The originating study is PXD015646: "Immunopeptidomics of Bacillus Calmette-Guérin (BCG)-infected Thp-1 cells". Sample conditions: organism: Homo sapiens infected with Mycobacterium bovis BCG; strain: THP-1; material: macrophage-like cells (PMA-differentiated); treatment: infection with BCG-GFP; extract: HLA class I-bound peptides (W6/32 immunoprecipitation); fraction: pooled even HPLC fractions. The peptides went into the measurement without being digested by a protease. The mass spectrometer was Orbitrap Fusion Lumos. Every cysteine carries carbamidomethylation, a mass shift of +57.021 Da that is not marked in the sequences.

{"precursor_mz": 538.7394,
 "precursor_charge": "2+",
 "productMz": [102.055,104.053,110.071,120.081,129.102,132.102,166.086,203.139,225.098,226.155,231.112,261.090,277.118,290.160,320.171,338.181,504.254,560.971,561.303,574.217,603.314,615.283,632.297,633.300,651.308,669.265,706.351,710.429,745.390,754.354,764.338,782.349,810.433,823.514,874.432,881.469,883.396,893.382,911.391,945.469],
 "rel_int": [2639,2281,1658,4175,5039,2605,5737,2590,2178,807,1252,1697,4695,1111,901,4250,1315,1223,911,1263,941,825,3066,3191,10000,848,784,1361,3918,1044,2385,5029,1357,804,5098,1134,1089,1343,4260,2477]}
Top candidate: HSIPSEMEF (firm)
Calculated monoisotopic mass: 1075.4644 Da
Error: -0.2 ppm
Matched intensity: 62%
Backbone bonds with an ion: 5 of 8
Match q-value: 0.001
Measured neutral mass: 1075.464 Da
Residues the ladder does not order: H1-S2, P4-E6
Fragment ions: E immonium (102.06), M immonium (104.05), H immonium (110.07), F immonium (120.08), y1 (166.09), b2 (225.10), internal EM (261.09), y2-H2O (277.12), b3-H2O (320.17), b3 (338.18), b5-H2O (504.25), internal PSEME (574.22), b6-H2O (633.30), b6 (651.31), a7 (754.35), b7-H2O (764.34), b7 (782.35), a8 (883.40), b8-H2O (893.38), b8 (911.39)